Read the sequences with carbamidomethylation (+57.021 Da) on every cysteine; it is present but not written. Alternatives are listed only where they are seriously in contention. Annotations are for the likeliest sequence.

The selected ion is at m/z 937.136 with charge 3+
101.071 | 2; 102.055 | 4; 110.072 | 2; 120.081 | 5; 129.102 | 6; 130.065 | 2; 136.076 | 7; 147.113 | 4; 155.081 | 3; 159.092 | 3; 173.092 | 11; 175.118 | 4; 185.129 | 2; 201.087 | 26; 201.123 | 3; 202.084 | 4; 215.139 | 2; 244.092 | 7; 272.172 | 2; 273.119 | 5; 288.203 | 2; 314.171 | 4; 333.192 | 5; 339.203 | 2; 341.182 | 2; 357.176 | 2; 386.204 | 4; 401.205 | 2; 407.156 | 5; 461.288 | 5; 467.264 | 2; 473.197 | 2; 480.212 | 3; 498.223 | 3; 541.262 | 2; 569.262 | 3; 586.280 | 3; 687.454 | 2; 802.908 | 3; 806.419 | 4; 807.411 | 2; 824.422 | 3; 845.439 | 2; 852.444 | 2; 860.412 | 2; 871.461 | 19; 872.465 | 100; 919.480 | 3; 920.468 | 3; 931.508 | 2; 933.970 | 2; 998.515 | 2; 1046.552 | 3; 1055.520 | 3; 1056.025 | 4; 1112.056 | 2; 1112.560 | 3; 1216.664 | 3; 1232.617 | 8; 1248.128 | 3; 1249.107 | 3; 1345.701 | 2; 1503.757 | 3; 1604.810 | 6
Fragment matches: 147.113 = y1+, 333.192 = y2+, 461.288 = y3+, 687.454 = y5+, 1046.552 = y8+, 1232.617 = y10+, 1345.701 = y11+, 1503.757 = y13+, 1604.810 = y14+, 802.908 = y14++, 852.444 = y15++, 933.970 = y16++, 1055.520 = y18++, 1112.056 = y19++, 1248.128 = y22++, 201.087 = b2+, 314.171 = b3+, 401.205 = b4+, 586.280 = b6+, 129.102 = y1-H2O+, 498.223 = b5-NH3+, 569.262 = b6-NH3+, 173.092 = a2+, 273.119 = internal SNA, 357.176 = internal IDQ, 386.204 = internal ISNA, 407.156 = internal DQY, 101.071 = immonium Q, 102.055 = immonium E, 136.076 = immonium Y, 159.092 = immonium W, 1056.025 = y18++ M+1, 1112.560 = y19++ M+1
Peptide: AEISNAIDQYVTGTIGEDEDLIKWK isolated at M+1
Probability: 0.85
Monoisotopic mass: 2807.3865 Da
Cleavages seen: 16 of 24
Source protein: Bifunctional purine biosynthesis protein ATIC (ATIC, P31939)
Taxon: Homo sapiens

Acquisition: The sample was obtained from Homo sapiens. Recorded for this sample: strain: primary erythroid progenitor (CFU-E) cells; material: whole cell lysate; clinical group: healthy donor; treatment: unstimulated, growth factor deprived; method: label-free LC-MS/MS, Q Exactive. Peptides were produced with trypsin as the protease. The peptide ions were fragmented by HCD.